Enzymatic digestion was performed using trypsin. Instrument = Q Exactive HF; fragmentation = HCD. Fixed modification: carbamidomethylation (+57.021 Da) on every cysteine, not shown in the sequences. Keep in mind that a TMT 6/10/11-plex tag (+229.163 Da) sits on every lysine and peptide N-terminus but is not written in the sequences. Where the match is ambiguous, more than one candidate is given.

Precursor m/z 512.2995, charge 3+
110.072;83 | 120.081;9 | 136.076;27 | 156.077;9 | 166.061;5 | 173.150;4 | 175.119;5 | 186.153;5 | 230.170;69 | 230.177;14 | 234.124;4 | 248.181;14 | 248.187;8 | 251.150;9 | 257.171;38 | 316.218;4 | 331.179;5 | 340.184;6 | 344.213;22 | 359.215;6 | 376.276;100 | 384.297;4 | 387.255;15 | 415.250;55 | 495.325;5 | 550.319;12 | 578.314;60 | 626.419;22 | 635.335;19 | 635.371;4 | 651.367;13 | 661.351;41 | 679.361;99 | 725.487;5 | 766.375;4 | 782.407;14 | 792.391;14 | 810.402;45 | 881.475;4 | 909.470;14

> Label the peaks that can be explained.
376.276 [y(1)] | 257.171 [y(2)^2] | 626.419 [y(3)] | 725.487 [y(4)] | 344.213 [b(1)] | 415.250 [b(2)] | 578.314 [b(3)] | 679.361 [b(4)] | 810.402 [b(5)] | 909.470 [b(6)] | 495.325 [y(2)-H2O] | 661.351 [b(4)-H2O] | 792.391 [b(5)-H2O] | 316.218 [a(1)] | 387.255 [a(2)] | 550.319 [a(3)] | 651.367 [a(4)] | 782.407 [a(5)] | 881.475 [a(6)] | 251.150 [internal-LH] | 110.072 [immonium H] | 136.076 [immonium Y] | 230.170 [tag ion]

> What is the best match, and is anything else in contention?
NAYTMVLHK, 99%

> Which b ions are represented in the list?
b1, b2, b3, b4, b5 and b6.

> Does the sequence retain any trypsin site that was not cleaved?
None were missed.